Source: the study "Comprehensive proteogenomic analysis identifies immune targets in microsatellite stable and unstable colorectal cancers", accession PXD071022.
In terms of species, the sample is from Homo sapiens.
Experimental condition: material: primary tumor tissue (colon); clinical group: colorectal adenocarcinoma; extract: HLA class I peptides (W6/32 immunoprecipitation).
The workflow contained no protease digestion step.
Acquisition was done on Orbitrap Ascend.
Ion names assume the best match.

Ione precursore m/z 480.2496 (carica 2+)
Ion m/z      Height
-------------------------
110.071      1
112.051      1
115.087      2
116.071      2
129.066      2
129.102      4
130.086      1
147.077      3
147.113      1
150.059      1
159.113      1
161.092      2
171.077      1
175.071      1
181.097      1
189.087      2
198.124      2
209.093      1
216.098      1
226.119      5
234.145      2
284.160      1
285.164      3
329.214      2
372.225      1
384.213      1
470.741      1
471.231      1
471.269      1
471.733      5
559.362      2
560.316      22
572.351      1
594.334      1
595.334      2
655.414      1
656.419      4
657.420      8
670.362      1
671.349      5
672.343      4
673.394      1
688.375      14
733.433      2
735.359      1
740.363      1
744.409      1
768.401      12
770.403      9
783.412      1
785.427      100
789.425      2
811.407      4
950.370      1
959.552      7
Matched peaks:
- y5, 560.316
- y6, 688.375
- y7, 785.427
- b2, 175.071
- y6-H2O, 670.362
- y6-NH3, 671.349
- y7-NH3, 768.401
- y7-H2O++, 384.213
- a2, 147.077
- p-NH3++, 471.733
- int PQ-CO, 198.124
- int PQ, 226.119
What it could be:
* SSPQGQRSL: 0.90
Theoretical neutral mass: 958.4832 Da | Explained intensity: 65% | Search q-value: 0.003 | From protein: Protein phosphatase Slingshot homolog 1 (SSH1, Q8WYL5) | Position in protein: 56-64